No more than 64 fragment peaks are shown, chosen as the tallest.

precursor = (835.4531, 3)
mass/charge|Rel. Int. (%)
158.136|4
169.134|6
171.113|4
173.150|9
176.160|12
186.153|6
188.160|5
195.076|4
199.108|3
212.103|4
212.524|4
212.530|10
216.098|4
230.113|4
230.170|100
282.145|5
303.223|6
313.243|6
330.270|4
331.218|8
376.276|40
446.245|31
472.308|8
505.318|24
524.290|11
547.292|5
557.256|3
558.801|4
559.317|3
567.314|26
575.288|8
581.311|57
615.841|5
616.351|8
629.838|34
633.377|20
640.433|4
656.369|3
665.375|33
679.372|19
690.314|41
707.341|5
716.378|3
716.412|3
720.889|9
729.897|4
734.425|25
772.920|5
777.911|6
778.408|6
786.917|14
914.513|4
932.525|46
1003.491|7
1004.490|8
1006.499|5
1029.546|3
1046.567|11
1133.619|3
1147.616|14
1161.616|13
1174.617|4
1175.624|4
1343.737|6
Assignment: [+229.1629]-TDEDK[+229.1629]NPVTNPTTQEK[+229.1629]
Reliability: almost certain
Molecular formula: C98[13C]12H181N24[15N]3O38
Mass error: +0.0 ppm
Cleavages seen: 14 of 15
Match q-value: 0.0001
Protein match: Solute carrier organic anion transporter family member 1B2 (Slco1b2, Q9JJL3)
Protein positions: 296-311
Annotation: int. PT-28 = 171.113 | int. PT = 199.108 | int. NP = 212.103 | int. TN = 216.098 | int. TQ = 230.113 | intact tag = 230.170 | a1 = 303.223 | b1 = 331.218 | y1 = 376.276 | b2 = 446.245 | int. K[+229.1629]N = 472.308 | y2 = 505.318 | b5(2+) = 524.290 | a3 = 547.292 | int. PTTQE = 557.256 | b3 = 575.288 | b6(2+) = 581.311 | y3-17 = 616.351 | b7(2+) = 629.838 | y3 = 633.377 | b8(2+) = 679.372 | b4 = 690.314 | int. EDK[+229.1629]N = 716.378 | y4-18 = 716.412 | b9-18(2+) = 720.889 | b9(2+) = 729.897 | y4 = 734.425 | b10-18(2+) = 777.911 | b10-17(2+) = 778.408 | b10(2+) = 786.917 | y6-18 = 914.513 | y6 = 932.525 | y7 = 1046.567 | a6 = 1133.619 | y8 = 1147.616 | b6 = 1161.616 | y10 = 1343.737

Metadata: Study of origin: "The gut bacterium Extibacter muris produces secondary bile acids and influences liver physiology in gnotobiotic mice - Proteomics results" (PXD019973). The sample was prepared from Mus musculus. Mice were colonized from birth with the minimal microbiota Oligo-MM with or without Extibacter muris and fed a low-fat or high-fat diet for eight weeks. Liver proteomes were measured by TMT-labelled untargeted proteomics to assess the effect of E. muris colonization. Sample details: material: liver. Proteolytic enzyme: trypsin. The instrument used was Q Exactive HF.